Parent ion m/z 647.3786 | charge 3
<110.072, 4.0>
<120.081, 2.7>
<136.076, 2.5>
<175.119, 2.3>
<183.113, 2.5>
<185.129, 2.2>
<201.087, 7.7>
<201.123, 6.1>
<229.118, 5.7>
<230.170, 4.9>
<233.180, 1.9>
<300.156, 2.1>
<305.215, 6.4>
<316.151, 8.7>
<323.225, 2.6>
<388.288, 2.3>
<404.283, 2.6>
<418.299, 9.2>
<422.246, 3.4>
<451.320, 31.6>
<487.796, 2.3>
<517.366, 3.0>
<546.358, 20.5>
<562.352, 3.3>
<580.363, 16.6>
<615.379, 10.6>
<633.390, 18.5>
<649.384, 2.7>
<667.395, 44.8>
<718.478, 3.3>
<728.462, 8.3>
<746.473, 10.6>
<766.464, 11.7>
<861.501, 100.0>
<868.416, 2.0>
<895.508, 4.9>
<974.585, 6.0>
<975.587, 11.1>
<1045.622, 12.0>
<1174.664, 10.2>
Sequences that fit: {"[TMTpro]-LQSLDLAEVSEK[TMTpro]": "99%"}
PTMs: a TMTpro tag on the N-terminus and a TMTpro tag on K12; Formula: C73[13C]14H148N16[15N]4O28; Precursor mass error: +0.9 ppm; Share of listed intensity explained: 89%; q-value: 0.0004; Protein: Laminin subunit beta-1 isoform X1 (LAMB1, A0A9F2N2G9); Location: 1384-1395; Organism: Python bivittatus; Measured neutral mass: 1939.114 Da; Order not fixed by the main ion series: none
Peak labels: SL-H2O internal = 183.113 | LA internal = 185.129 | AE internal = 201.087 | SL internal = 201.123 | LD internal = 229.118 | DLA internal = 300.156 | cleaved tag = 305.215 | SLD internal = 316.151 | b1 = 418.299 | y1 = 451.320 | b2 = 546.358 | y2-H2O = 562.352 | y2 = 580.363 | b3-H2O = 615.379 | b3 = 633.390 | y3-H2O = 649.384 | y3 = 667.395 | a4 = 718.478 | b4-H2O = 728.462 | b4 = 746.473 | y4 = 766.464 | b5 = 861.501 | y5 = 895.508 | b6 = 974.585 | b7 = 1045.622 | b8 = 1174.664

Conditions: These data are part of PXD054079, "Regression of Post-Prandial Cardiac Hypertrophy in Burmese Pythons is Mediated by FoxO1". The sample derives from Python bivittatus. Experimental condition: material: heart ventricle tissue; mixed: pooled feeding timepoints (TMT multiplex). The protease here was trypsin. The data come from Q Exactive HF-X. Multiply charged fragments may be listed at their singly charged m/z, since the data were charge-deconvoluted.